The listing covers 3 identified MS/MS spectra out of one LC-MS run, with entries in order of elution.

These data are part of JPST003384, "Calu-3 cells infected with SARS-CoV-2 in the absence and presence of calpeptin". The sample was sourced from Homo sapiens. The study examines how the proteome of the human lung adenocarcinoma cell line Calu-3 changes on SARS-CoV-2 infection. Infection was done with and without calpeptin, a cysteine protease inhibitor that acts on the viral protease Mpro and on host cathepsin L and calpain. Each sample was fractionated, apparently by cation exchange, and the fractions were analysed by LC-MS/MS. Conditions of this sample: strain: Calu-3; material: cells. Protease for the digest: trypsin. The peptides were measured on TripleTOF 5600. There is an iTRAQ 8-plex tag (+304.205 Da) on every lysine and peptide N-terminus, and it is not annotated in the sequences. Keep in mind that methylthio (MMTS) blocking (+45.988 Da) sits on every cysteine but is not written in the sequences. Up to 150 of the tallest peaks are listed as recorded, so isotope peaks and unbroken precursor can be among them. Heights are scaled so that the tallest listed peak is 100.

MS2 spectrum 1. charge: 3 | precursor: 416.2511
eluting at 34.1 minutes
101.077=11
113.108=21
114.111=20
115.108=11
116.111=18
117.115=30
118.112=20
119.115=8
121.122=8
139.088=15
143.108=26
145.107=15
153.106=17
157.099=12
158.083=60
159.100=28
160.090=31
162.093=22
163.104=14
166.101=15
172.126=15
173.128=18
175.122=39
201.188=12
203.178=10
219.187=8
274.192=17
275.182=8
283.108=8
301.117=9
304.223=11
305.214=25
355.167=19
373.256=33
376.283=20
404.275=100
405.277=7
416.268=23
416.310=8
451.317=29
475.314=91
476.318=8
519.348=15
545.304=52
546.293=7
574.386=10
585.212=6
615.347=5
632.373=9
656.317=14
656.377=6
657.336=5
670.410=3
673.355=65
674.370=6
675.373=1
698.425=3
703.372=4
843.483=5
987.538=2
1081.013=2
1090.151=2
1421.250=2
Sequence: VAVQGDVVR (0.99)
Protein match: Bifunctional glutamate/proline--tRNA ligase (EPRS1, P07814)
Ions assigned: {"113.11": "reporter ion", "114.11": "reporter ion", "115.11": "reporter ion", "116.11": "reporter ion", "117.12": "reporter ion", "118.11": "reporter ion", "119.12": "reporter ion", "121.12": "reporter ion", "175.12": "y1", "274.19": "y2", "301.12": "internal QGD", "305.21": "tag ion", "373.26": "y3", "376.28": "a1", "404.28": "b1", "405.28": "b1 M+1", "475.31": "b2", "476.32": "b2 M+1", "545.30": "y5", "574.39": "b3", "673.36": "y6", "843.48": "y8"}

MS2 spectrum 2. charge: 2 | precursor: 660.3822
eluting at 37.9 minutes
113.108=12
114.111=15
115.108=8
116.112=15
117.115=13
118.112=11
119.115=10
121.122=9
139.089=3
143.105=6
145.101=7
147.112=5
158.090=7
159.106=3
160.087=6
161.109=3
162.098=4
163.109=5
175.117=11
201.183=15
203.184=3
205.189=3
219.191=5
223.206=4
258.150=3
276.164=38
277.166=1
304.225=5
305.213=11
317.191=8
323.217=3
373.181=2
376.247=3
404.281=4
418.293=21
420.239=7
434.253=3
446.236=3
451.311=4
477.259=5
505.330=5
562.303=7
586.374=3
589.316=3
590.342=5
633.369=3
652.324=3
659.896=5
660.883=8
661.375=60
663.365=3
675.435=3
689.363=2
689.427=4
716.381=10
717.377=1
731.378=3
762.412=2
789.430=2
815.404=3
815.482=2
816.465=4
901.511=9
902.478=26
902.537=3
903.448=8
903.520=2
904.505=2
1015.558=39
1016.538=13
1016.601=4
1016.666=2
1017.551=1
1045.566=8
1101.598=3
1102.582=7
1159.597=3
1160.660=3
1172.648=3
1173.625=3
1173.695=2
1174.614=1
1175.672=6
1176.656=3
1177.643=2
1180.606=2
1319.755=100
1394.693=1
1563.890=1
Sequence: LSVAAQEAAR (0.99)
Protein match: Plectin (PLEC, Q15149)
Ions assigned: {"113.11": "reporter ion", "114.11": "reporter ion", "115.11": "reporter ion", "116.11": "reporter ion", "117.12": "reporter ion", "118.11": "reporter ion", "119.12": "reporter ion", "121.12": "reporter ion", "158.09": "y1-NH3", "175.12": "y1", "305.21": "tag ion", "317.19": "y3", "418.29": "b1", "446.24": "y4", "505.33": "b2", "675.44": "b4", "716.38": "y7", "902.48": "y9", "1319.76": "p"}

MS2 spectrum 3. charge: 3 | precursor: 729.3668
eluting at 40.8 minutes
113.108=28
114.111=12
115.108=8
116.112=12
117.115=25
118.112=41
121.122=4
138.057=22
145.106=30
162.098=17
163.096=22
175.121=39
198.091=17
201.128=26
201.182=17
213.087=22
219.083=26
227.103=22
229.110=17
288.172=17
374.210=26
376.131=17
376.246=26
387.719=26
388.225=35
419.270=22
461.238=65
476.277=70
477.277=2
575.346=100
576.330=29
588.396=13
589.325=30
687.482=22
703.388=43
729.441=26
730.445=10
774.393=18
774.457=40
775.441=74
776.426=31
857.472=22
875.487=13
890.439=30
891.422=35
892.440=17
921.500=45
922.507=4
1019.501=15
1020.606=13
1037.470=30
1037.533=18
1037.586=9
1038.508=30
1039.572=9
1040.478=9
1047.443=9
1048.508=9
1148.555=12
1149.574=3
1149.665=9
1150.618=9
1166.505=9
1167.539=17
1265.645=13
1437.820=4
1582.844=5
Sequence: NGVQAM(ox)VEFDSVQSAQR (0.90)
Protein match: Heterogeneous nuclear ribonucleoprotein L (HNRNPL, P14866)
Ions assigned: {"113.11": "reporter ion", "114.11": "reporter ion", "115.11": "reporter ion", "116.11": "reporter ion", "117.12": "reporter ion", "118.11": "reporter ion", "121.12": "reporter ion", "175.12": "y1", "374.21": "y3", "461.24": "y4", "476.28": "b2", "477.28": "b2 M+1", "575.35": "b3", "857.47": "b6-CH4SO", "890.44": "y8", "1019.50": "y9-H2O", "1148.56": "y10-H2O", "1149.57": "b8"}